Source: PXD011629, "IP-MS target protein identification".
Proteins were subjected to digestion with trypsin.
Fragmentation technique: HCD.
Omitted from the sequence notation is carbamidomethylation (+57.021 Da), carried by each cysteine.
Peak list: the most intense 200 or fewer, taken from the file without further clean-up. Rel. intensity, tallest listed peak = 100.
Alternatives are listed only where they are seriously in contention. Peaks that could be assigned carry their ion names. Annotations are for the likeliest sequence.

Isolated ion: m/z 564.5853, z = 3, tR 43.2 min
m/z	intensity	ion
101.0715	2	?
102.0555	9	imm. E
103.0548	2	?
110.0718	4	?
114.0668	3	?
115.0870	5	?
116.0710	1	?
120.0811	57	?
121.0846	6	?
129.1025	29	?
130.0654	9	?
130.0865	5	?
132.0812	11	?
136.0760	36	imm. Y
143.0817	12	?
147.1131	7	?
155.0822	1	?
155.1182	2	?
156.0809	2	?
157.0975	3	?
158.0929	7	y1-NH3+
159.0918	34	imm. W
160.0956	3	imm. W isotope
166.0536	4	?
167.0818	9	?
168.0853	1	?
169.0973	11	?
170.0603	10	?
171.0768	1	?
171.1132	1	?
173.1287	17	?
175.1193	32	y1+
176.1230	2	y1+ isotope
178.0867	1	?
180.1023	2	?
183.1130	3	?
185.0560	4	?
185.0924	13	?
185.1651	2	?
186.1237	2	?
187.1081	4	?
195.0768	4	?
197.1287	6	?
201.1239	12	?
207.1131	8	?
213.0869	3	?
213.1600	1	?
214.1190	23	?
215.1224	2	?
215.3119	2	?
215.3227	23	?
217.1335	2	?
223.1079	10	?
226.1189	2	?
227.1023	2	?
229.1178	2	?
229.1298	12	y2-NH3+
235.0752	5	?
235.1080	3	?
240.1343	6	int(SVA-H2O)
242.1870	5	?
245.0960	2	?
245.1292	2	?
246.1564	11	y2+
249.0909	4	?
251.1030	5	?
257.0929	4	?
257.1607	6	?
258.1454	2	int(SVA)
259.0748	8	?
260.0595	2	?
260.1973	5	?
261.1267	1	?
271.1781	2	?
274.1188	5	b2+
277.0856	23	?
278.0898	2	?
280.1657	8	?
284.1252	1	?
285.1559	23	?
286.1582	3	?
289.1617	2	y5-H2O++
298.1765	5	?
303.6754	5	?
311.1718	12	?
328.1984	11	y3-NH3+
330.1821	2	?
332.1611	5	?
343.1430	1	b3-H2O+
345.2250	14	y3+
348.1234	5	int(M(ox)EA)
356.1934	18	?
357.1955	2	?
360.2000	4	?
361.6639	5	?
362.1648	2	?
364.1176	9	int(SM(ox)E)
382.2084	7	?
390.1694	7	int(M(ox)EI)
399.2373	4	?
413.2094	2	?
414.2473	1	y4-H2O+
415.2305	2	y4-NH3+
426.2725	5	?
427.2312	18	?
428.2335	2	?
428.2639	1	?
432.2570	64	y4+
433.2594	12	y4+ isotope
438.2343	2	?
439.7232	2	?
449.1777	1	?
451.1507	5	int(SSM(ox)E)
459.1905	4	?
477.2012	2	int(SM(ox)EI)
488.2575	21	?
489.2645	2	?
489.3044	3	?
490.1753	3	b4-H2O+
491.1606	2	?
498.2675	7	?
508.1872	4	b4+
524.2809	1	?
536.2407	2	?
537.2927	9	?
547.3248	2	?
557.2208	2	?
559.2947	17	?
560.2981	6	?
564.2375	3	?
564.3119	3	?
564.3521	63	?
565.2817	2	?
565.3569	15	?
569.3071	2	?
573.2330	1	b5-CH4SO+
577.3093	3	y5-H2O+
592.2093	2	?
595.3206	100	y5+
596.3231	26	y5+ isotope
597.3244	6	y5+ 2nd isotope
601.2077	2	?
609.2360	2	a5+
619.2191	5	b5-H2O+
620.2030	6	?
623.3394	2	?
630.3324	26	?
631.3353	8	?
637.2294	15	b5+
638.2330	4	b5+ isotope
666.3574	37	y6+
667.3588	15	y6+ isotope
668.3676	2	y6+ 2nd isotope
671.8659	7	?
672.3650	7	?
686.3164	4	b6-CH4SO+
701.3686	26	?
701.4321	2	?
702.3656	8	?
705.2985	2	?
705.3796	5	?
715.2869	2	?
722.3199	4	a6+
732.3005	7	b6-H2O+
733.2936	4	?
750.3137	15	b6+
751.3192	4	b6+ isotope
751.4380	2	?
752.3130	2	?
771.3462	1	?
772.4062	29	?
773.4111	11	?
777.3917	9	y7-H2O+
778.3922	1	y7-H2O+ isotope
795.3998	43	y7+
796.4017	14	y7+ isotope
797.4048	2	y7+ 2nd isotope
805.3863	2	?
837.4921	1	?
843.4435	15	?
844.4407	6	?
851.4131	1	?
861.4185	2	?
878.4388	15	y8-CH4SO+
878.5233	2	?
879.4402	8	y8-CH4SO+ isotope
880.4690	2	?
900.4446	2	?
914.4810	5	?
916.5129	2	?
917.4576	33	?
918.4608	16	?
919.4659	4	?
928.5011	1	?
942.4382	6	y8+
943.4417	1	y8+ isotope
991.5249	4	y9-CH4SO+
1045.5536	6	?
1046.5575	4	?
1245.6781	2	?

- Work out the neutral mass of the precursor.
  Using (m/z − 1.00728) × 3, the mass is 1690.734 Da.

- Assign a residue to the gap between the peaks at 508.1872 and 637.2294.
  The gap amounts to 129.0422; the matching residue is glutamate (E) at residue mass 129.0426.

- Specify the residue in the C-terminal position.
  Arginine, i.e. R.

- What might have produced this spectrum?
  WSSM(ox)EIM(ox)EAYSVAR (99%)
Likely also present: LSFPSIKPDTDQTLK (3+, m/z 563.97): y1+ 147.1131, b2+ 201.1239, y2+ 260.1973, y4+ 489.3044, y6+ 705.3796, y8+ 917.4576, y9+ 1045.5536, y11+ 1245.6781